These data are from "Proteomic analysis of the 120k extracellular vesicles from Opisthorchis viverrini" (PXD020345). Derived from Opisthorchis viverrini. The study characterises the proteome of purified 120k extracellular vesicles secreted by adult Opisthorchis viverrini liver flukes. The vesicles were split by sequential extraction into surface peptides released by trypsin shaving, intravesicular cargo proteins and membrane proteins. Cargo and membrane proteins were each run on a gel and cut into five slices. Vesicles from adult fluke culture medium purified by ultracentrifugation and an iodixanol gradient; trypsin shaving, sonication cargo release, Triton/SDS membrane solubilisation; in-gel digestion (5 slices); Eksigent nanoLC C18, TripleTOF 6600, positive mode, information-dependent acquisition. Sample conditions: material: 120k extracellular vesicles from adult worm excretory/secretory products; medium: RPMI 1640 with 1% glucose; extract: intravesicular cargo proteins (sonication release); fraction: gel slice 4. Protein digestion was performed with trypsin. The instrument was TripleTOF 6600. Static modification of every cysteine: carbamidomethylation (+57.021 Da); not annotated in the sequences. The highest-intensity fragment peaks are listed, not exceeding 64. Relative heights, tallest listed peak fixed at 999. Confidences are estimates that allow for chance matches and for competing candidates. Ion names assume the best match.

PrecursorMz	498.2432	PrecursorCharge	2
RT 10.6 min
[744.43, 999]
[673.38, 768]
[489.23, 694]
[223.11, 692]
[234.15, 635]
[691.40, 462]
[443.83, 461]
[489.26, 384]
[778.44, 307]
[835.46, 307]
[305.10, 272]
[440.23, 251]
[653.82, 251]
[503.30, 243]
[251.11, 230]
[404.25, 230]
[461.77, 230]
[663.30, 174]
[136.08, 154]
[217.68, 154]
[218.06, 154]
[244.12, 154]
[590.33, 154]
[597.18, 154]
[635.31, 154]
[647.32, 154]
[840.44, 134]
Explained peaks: 234.15 y(2); 404.25 y(4); 503.30 y(5); 590.33 y(6); 691.40 y(7); 778.44 y(8); 835.46 y(9); 218.06 b(2); 305.10 b(3); 663.30 b(7); 673.38 y(7)-H2O; 489.23 precursor-H2O 2+
Sequences that fit:
1) CGSTSVAVSK (high, 99%)
Formula: C39H70N12O16S | Measured neutral mass: 994.472 Da | Stretches of unproven order: S9-K10